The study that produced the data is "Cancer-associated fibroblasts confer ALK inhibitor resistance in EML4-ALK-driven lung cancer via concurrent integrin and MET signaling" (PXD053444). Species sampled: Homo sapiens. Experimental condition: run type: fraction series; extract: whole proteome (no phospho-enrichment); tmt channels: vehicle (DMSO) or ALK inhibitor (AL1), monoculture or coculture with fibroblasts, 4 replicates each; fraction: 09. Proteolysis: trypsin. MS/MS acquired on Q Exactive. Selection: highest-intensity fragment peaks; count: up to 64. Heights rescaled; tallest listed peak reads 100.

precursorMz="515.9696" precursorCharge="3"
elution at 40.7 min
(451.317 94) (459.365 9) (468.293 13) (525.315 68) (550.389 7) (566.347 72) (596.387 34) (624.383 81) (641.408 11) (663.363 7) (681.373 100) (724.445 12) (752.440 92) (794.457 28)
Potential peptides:
* RPTLGVQLDDK[+304.2071]	0.99
Modified residues: a TMTpro tag on K11
Chemical formula: C61[13C]7H117N17[15N]2O21
Theoretical neutral mass: 1544.8847 Da
Error: +1.5 ppm
Explained intensity: 96%
Bond coverage: 7 of 10
From protein: THO complex subunit 5 (THOC5, Q13769)
Location: 326-336
Taxon: Homo sapiens
Observed mass: 1544.887 Da
Order taken from the database: R1-L4
Annotated peaks:
451.317,y1
468.293,b4
525.315,b5
566.347,y2
596.387,a6
624.383,b6
663.363,y3-H2O
681.373,y3
724.445,a7
752.440,b7
794.457,y4